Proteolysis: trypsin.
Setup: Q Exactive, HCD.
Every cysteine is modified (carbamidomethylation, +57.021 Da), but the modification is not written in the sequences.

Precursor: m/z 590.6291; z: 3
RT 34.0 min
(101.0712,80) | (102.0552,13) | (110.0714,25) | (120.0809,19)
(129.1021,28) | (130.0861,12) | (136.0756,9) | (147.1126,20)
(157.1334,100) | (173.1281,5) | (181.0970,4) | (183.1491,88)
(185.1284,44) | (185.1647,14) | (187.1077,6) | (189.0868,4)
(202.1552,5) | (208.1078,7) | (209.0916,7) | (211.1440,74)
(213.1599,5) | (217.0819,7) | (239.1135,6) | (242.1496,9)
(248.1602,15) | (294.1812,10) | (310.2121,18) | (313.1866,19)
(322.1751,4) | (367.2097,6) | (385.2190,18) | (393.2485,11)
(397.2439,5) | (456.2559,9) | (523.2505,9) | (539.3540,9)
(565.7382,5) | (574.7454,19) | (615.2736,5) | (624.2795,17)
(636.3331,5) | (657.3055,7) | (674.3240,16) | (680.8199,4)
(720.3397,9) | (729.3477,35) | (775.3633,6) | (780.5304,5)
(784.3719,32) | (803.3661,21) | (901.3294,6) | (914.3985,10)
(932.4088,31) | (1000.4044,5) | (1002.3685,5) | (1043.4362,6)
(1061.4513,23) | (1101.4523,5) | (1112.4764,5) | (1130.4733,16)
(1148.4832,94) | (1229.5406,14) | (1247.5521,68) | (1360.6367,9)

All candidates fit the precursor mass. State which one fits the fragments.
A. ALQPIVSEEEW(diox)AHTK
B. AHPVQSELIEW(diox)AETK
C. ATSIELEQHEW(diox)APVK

Answer: A

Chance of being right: 90%
Peaks accounted for:
101.0712	immonium Q
102.0552	immonium E
110.0714	immonium H
129.1021	y(1)-18
130.0861	y(1)-17
147.1126	y(1)
157.1334	a(2)
183.1491	internal PI-28
185.1284	b(2)
185.1647	internal IV-28
187.1077	internal VS
189.0868	internal SE-28
211.1440	internal PI
213.1599	internal IV
217.0819	internal SE
239.1135	internal HT
242.1496	internal LQ
248.1602	y(2)
310.2121	internal PIV
313.1866	b(3)
367.2097	y(3)-18
385.2190	y(3)
397.2439	internal PIVS
456.2559	y(4)
565.7382	y(9)-18^2+
574.7454	y(9)^2+
615.2736	y(10)-18^2+
624.2795	y(10)^2+
674.3240	y(5)
680.8199	y(11)^2+
720.3397	y(12)-18^2+
729.3477	y(12)^2+
784.3719	y(13)-18^2+
803.3661	y(6)
914.3985	y(7)-18
932.4088	y(7)
1043.4362	y(8)-18
1061.4513	y(8)
1130.4733	y(9)-18
1148.4832	y(9)
1229.5406	y(10)-18
1247.5521	y(10)
1360.6367	y(11)